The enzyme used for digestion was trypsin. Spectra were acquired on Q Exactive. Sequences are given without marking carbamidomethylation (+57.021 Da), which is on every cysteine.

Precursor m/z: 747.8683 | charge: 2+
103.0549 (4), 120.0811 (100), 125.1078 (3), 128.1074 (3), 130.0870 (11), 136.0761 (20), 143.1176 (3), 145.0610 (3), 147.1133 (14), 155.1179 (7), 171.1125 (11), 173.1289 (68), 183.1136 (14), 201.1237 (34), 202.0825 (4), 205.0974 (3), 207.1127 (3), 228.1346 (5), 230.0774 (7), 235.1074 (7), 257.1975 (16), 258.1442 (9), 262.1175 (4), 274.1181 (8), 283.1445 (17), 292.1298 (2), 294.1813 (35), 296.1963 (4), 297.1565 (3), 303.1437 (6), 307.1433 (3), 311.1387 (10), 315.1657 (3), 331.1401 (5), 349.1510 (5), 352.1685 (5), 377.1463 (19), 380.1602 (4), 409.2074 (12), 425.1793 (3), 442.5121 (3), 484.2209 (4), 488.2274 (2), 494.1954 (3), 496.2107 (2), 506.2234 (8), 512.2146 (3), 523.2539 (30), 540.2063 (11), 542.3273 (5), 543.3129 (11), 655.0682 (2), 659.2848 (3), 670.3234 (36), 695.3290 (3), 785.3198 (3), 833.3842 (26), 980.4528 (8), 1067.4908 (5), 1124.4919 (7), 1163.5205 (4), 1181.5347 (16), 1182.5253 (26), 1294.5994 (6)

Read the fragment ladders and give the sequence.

The precursor, m/z 747.8683 with charge state 2+, has neutral mass 1493.722 Da.

Here is the y series, read from the C-terminus and starting from water plus a proton (19.018):
y1 147.1133: +128.0955 = K
y2 294.1813: +147.0680 = F
y3 409.2074: +115.0261 = D
y4 523.2539: +114.0465 = N
y5 670.3234: +147.0695 = F
y6 833.3842: +163.0608 = Y
y7 980.4528: +147.0686 = F
y8 1067.4908: +87.0380 = S
y? 1181.5347: +114.0439 = possibly N, or G + G
y? 1294.5994: +113.0647 = L/I
Remaining mass between the last y ion and MH+: 200.13 = a gap, perhaps L/I + S, or T + V

Partial sequence: (200.13 Da)L(114.0439 Da)SFYFNDFK. Leu and Ile weigh the same, so both are written L.

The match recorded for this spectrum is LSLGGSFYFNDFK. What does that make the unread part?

The gap of 200.13 is LS, calculated 200.116.
The gap of 114.0439 is GG, calculated 114.043.
The peptide's calculated mass is 1493.719 Da.

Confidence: confident
Fragment matches:
| m/z | ion |
|---|---|
| 120.0811 | imm. F |
| 173.1289 | a2 |
| 670.3234 | y5 |
| 294.1813 | y2 |
| 201.1237 | b2 |
| 523.2539 | y4 |
| 833.3842 | y6 |
| 136.0761 | imm. Y |
| 377.1463 | int. FND |
| 283.1445 | int. FY-CO |
| 1181.5347 | y10 |
| 147.1133 | y1 |
| 183.1136 | b2-H2O |
| 409.2074 | y3 |
| 540.2063 | int. YFND |
| 130.0870 | y1-NH3 |
| 171.1125 | int. LG |
| 311.1387 | int. FY |
| 258.1442 | int. SLG |
| 274.1181 | int. GSF-H2O |
| 506.2234 | y4-NH3 |
| 980.4528 | y7 |
| 230.0774 | int. ND |
| 235.1074 | int. SF |
| 1124.4919 | y9 |
| 1294.5994 | y11 |
| 228.1346 | int. LGG |
| 1067.4908 | y8 |
| 349.1510 | int. GGSF |
| 262.1175 | int. FN |
| 1163.5205 | y10-H2O |
| 202.0825 | int. GGS |
| 296.1963 | b3-H2O |
| 207.1127 | int. SF-CO |
| 143.1176 | int. LG-CO |
| 315.1657 | int. SLGG |
| 425.1793 | int. YFN |
| 145.0610 | int. GS |
| 292.1298 | int. GSF |